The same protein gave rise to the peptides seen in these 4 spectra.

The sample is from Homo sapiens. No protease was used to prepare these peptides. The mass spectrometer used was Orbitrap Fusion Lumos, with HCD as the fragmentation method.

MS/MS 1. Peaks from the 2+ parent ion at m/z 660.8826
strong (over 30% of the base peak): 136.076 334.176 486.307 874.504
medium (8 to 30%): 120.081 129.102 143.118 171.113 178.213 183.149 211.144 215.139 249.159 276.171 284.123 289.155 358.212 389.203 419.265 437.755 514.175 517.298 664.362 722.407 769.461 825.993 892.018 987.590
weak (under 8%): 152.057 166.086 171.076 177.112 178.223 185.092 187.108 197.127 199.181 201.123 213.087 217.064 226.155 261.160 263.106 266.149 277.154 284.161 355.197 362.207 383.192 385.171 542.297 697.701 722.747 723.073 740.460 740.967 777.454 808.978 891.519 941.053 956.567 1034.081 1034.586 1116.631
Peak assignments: 120.081 = immonium F; 136.076 = immonium Y; 143.118 = a2; 171.113 = b2; 183.149 = int LP-CO; 185.092 = int PS; 187.108 = y2-H2O; 211.144 = int LP; 226.155 = int KP; 249.159 = int LY-CO; 261.160 = int LF; 266.149 = int PSV-H2O; 276.171 = int FK; 277.154 = int LY; 284.161 = int PSV; 334.176 = b3; 358.212 = int PLF; 389.203 = y4; 437.755 = y8²⁺; 486.307 = int PLFK; 517.298 = y5; 664.362 = y6; 777.454 = y7; 874.504 = y8; 987.590 = y9
Proposed peptide: GLYLPLFKPSVS (secure)

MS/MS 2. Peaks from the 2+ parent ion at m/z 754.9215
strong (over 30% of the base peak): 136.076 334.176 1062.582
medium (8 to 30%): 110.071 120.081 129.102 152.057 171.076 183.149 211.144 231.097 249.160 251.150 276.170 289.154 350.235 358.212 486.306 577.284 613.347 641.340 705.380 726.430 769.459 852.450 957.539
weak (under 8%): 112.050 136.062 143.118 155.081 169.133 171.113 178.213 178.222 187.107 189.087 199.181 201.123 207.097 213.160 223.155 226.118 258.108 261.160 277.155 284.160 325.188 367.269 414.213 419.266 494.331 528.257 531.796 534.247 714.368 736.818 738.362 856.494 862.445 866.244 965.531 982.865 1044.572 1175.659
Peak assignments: 120.081 = immonium F; 136.076 = immonium Y; 143.118 = a2; 171.113 = b2; 183.149 = int LP-CO; 187.107 = int SV; 189.087 = y2-H2O; 207.097 = y2; 211.144 = int LP; 249.160 = int LY-CO; 261.160 = int LF; 276.170 = int FK; 277.155 = int LY; 284.160 = int PSV; 334.176 = b3; 358.212 = int PLF; 486.306 = int PLFK; 531.796 = y10²⁺; 577.284 = y6; 705.380 = y7; 852.450 = y8; 965.531 = y9; 1044.572 = y10-H2O; 1062.582 = y10; 1175.659 = y11
Proposed peptide: GLYLPLFKPSVSTS (secure)

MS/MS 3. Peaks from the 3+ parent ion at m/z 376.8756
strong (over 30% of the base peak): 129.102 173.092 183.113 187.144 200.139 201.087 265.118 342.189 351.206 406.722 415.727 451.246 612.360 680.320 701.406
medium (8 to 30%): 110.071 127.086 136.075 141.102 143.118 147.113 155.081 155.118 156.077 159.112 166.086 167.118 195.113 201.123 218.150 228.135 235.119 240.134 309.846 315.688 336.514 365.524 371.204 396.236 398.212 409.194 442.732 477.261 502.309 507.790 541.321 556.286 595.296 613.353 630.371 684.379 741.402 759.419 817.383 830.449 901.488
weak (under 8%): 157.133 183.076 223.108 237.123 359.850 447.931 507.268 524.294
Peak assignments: 200.139 = a2; 201.123 = y2-NH3; 218.150 = y2; 228.135 = b2; 315.688 = y5²⁺; 351.206 = y6²⁺; 371.204 = parent-NH3³⁺; 406.722 = y7-H2O²⁺; 415.727 = y7²⁺; 442.732 = y8-NH3²⁺; 451.246 = y8²⁺; 502.309 = y4; 507.790 = y9²⁺; 541.321 = int QRQK; 630.371 = y5; 684.379 = y6-NH3; 701.406 = y6; 830.449 = y7; 901.488 = y8
Proposed peptide: NLAEAQRQKA (secure)

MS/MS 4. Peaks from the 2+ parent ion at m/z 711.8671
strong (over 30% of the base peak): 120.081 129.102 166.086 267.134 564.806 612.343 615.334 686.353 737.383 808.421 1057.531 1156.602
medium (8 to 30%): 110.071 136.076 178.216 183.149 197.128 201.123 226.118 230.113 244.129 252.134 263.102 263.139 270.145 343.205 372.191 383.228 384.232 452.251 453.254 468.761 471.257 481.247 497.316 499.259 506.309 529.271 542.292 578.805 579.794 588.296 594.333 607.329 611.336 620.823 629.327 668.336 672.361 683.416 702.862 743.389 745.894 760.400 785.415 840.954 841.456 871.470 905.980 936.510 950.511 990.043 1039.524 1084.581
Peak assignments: 120.081 = immonium F; 166.086 = y1; 197.128 = a2; 201.123 = int VT; 244.129 = int DK; 263.102 = int FD; 267.134 = y2; 372.191 = b3; 468.761 = y9²⁺; 529.271 = b10²⁺; 578.805 = b11²⁺; 629.327 = b12²⁺; 668.336 = b6-H2O; 686.353 = b6; 702.862 = parent-H2O²⁺; 737.383 = y7; 808.421 = y8; 871.470 = b8; 936.510 = y9; 1039.524 = b10-H2O; 1057.531 = b10; 1156.602 = b11
Proposed peptide: [Gln->pyro-Glu]-QLFDKAGKGEVTF (secure)

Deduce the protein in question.
Electrogenic aspartate/glutamate antiporter SLC25A13, mitochondrial (SLC25A13, Q9UJS0).

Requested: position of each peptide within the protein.
QLFDKAGKGEVTF (97-109), NLAEAQRQKA (304-313), GLYLPLFKPSVS (655-666), GLYLPLFKPSVSTS (655-668).

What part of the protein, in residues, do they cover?
37 of 675 residues, which is 5%.